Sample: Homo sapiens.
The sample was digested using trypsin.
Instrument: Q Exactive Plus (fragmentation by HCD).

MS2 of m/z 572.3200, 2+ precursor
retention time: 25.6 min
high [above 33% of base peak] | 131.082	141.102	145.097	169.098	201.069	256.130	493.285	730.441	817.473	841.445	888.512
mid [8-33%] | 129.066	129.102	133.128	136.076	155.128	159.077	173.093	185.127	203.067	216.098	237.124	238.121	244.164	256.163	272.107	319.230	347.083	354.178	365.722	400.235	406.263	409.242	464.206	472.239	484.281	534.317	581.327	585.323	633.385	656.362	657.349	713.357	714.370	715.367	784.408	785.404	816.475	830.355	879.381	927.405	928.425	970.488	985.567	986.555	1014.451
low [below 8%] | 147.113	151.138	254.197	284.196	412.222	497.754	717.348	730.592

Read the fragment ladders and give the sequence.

Precursor (2+) at m/z 572.3200: neutral mass 1142.625 Da.

Here is the y series, read from the C-terminus and starting from water plus a proton (19.018):
y1 151.138: +132.120 = K(+4.03)
y3 319.230: +168.092 = a gap (could be A + P, in either order)
y4 406.263: +87.033 = S
y5 534.317: +128.054 = Q
y6 633.385: +99.068 = V
y7 730.441: +97.056 = P
y8 817.473: +87.032 = S
y9 888.512: +71.039 = A
y10 985.567: +97.055 = P
What is left from the last y ion to MH+: 158.07 = a gap (could be A + S, or G + T, in either order)

Reading the b ions from the N-terminus, with a proton (1.007) as the start:
b2 159.077: +158.070 = a gap (could be A + S, or G + T, in either order)
b3 256.130: +97.053 = P

That gives [gap 158.070]PASPVQS[gap 168.092]K(+4.03); these steps do not settle the rest.

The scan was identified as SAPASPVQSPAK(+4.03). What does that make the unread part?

SA accounts for the 158.070 gap (calc. 158.069).
PA accounts for the 168.092 gap (calc. 168.090).
The whole peptide comes to 1142.623 Da, against 1142.625 measured.

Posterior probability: 99%
Peak labels: {"131.082": "a2", "133.128": "y1-H2O", "141.102": "internal AP-CO", "151.138": "y1", "159.077": "b2", "169.098": "internal AP", "216.098": "internal QS", "238.121": "b3-H2O", "256.130": "b3", "319.230": "y3", "365.722": "y7^2", "400.235": "y8-H2O^2", "406.263": "y4", "409.242": "y8^2", "412.222": "internal SPVQ", "484.281": "y10-H2O^2", "493.285": "y10^2", "534.317": "y5", "633.385": "y6", "730.441": "y7", "817.473": "y8", "888.512": "y9", "985.567": "y10"}